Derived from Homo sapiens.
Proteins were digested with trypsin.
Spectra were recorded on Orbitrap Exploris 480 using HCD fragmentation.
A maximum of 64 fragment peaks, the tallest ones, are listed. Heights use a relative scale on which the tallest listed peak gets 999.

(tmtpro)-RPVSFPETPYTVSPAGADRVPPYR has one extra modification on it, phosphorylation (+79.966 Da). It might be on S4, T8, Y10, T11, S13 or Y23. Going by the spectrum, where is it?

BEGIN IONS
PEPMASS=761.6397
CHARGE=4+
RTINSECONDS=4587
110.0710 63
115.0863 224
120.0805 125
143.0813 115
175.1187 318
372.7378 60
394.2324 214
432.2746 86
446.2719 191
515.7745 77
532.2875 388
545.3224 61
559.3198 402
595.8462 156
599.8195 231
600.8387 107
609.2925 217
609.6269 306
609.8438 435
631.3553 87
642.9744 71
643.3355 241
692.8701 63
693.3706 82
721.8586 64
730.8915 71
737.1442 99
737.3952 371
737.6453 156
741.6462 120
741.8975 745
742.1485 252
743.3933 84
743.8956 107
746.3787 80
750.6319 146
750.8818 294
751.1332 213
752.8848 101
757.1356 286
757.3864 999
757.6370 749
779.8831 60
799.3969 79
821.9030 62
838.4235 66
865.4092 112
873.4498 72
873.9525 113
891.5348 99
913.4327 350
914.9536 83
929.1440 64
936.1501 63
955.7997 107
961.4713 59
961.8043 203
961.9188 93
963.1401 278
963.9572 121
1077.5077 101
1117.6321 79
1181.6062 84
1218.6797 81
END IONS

What is seen for y14++ at 743.3933 and b10++ at 779.8831 fits Y10 and does not fit T11. Checked against y16+++ at 609.2925, b8++ at 609.8438 and y16++ at 913.4327: Y10 fits, no fit for T8. Compatible with y12++ at 643.3355, y13++ at 692.8701 and y14++ at 743.3933: Y10. Not compatible: S13. Y10 is the site: (tmtpro)-RPVSFPETPY(ph)TVSPAGADRVPPYR.

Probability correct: 98%
Fragment annotation: 120.0805 (immonium F), 175.1187 (y1), 372.7378 (b4++), 394.2324 (y6++), 446.2719 (b5++), 515.7745 (y9++), 532.2875 (y4), 559.3198 (b7++), 599.8195 (y11++), 600.8387 (b8-H2O++), 609.2925 (y16+++), 609.6269 (y16+++ iso1), 609.8438 (b8++), 631.3553 (y5), 642.9744 (y17+++), 643.3355 (y12++), 692.8701 (y13++), 693.3706 (y13++ iso1), 737.1442 (parent-H3PO4++++), 743.3933 (y14++), 743.8956 (y14++ iso1), 757.1356 (parent-H2O++++), 757.3864 (parent-NH3++++), 757.6370 (parent-NH3++++ iso1), 779.8831 (b10++), 891.5348 (b5), 913.4327 (y16++), 914.9536 (b13-NH3++), 963.9572 (y17++), 1117.6321 (b7), 1181.6062 (y11-NH3), 1218.6797 (b8)